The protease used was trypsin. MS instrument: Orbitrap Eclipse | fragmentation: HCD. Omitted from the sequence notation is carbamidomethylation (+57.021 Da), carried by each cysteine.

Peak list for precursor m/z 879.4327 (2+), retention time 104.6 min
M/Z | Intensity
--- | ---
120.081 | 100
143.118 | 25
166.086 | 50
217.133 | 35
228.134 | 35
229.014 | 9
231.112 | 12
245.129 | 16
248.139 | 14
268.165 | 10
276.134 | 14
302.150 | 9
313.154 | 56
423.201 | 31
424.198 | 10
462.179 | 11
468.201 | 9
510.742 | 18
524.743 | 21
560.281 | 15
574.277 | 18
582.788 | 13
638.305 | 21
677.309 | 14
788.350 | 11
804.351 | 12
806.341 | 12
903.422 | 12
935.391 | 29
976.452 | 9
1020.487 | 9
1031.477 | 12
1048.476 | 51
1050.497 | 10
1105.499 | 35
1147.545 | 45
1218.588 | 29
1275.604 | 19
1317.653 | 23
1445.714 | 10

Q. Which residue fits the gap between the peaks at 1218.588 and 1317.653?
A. Subtraction gives 99.065, which matches the residue mass of valine (V) (99.068).

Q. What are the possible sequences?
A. GLPFGCSKEEIVQFF - 99%

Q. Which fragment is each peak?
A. 166.086: y1, 313.154: y2, 268.165: b3, 976.452: b9, 1105.499: b10, 1218.588: b11, 1317.653: b12, 1445.714: b13, 423.201: y3-H2O, 143.118: a2, 302.150: internal PFG, 462.179: internal PFGC, 677.309: internal PFGCSK, 120.081: imm F

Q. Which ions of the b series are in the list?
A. b3, b9, b10, b11, b12 and b13.